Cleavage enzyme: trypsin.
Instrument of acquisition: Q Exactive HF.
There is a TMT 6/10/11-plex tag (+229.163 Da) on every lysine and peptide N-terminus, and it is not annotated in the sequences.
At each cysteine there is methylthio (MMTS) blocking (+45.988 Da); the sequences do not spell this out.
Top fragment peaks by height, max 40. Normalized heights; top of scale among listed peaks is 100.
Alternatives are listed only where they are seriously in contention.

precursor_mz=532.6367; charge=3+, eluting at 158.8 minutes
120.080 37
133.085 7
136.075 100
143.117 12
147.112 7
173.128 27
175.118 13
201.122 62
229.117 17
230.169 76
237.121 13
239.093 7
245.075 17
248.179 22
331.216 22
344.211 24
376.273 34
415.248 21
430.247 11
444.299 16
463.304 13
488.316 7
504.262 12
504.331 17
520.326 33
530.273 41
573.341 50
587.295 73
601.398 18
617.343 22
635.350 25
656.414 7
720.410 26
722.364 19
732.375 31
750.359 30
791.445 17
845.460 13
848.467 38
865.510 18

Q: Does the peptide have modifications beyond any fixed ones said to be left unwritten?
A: None to report.

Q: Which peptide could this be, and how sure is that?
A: TIEFAGLDGSK
Estimated confidence: 99%

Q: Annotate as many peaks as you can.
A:
376.273  y1
463.304  y2
520.326  y3
635.350  y4
331.216  b1
444.299  b2
573.341  b3
720.410  b4
791.445  b5
848.467  b6
617.343  y4-H2O
120.080  Imm-F
230.169  cleaved tag

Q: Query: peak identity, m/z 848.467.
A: Ion b6 is the peak at m/z 848.467: the first 6 residues (TIEFAG), charge 1+.

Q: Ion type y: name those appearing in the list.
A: y1, y2, y3 and y4.

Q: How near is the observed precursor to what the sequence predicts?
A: Using the theoretical m/z of 532.6397, one obtains an error of -5.6 ppm.